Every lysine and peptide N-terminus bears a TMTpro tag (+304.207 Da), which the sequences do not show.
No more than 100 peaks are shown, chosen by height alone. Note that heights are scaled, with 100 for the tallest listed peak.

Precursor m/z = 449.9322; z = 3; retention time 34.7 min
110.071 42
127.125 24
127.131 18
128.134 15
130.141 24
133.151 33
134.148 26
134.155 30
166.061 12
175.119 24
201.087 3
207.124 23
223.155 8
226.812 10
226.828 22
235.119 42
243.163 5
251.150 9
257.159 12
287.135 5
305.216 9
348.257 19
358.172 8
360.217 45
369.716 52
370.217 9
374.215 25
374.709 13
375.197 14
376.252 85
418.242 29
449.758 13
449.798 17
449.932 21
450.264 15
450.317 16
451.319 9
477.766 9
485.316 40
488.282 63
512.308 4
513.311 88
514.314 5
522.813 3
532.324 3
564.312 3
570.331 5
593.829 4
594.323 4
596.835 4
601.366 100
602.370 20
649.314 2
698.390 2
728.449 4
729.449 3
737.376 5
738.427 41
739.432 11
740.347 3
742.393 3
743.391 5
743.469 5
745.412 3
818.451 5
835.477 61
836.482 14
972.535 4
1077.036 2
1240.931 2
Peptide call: AHPHLLAER
How sure: 0.99
Modified residues: only the fixed ones | Explained intensity: 83% | Backbone bonds with an ion: 8 of 8 | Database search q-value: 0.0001 | Stretches of unproven order: none
Assignments: 110.071 (immonium H) | 127.125 (reporter) | 127.131 (reporter) | 128.134 (reporter) | 130.141 (reporter) | 133.151 (reporter) | 134.148 (reporter) | 134.155 (reporter) | 175.119 (y1) | 201.087 (AE internal) | 207.124 (HP-CO internal) | 223.155 (HL-CO internal) | 235.119 (HP internal) | 251.150 (HL internal) | 257.159 (b2(2+)) | 287.135 (y2-NH3) | 305.216 (cleaved tag) | 348.257 (a1) | 358.172 (y3-NH3) | 369.716 (y6(2+)) | 370.217 (y6(2+) isotope) | 374.215 (b4(2+)) | 375.197 (y3) | 376.252 (b1) | 418.242 (y7(2+)) | 449.932 (parent(3+)) | 450.264 (parent(3+) isotope) | 477.766 (y8-H2O(2+)) | 485.316 (a2) | 488.282 (y4) | 513.311 (b2) | 514.314 (b2 isotope) | 522.813 (b7(2+)) | 532.324 (PHLLA internal) | 601.366 (y5) | 602.370 (y5 isotope) | 738.427 (y6) | 739.432 (y6 isotope) | 818.451 (y7-NH3) | 835.477 (y7) | 836.482 (y7 isotope) | 972.535 (y8)

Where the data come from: Protease for the digest: trypsin. The data come from Orbitrap Fusion Lumos.